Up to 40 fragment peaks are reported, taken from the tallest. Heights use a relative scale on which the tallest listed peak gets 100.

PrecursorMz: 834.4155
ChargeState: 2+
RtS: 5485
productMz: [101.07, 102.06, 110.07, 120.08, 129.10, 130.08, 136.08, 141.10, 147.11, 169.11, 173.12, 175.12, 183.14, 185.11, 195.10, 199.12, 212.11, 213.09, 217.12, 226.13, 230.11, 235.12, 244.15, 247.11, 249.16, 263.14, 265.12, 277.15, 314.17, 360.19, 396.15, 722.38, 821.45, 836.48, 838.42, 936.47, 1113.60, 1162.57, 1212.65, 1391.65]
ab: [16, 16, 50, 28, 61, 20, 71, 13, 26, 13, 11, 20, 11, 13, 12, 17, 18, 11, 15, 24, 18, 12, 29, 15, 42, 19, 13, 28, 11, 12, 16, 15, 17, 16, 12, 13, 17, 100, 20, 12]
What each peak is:
| m/z | ion |
|---|---|
| 1162.57 | y10 |
| 136.08 | immonium Y |
| 249.16 | a2 |
| 175.12 | y1 |
| 821.45 | y7 |
| 102.06 | immonium E |
| 101.07 | immonium Q |
| 722.38 | y6 |
| 936.47 | y8 |
| 360.19 | b3-H2O |
| 1391.65 | y12 |
Candidate sequences:
* LYTQPEDVALAYER (prob. 0.90)
Modified residues: none; Elemental formula: C75H114N18O25; Calculated monoisotopic mass: 1666.8203 Da; Explained intensity: 37%; Bond coverage: 6 of 13; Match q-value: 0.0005; Source protein: Fructose-bisphosphate aldolase (fba, Q0PAS0); Taxon: Campylobacter jejuni; Precursor neutral mass: 1666.816 Da; Residues whose order the peaks leave open: L1-Y2, T3-Q4, P5-E6, A9-E13

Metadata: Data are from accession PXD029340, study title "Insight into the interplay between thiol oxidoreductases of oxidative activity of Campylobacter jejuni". Taxonomy: Campylobacter jejuni subsp. jejuni 81116. Recorded for this sample: strain: 81116; genome: CP000814; material: cells; extract: periplasmic proteins (osmotic shock, TCA precipitation); medium: BHI with 5% fetal bovine serum; time: 16-18 h; setting: microaerobic, 37 °C. The peptides result from digestion with trypsin. The mass spectrometer used for acquisition was Q Exactive.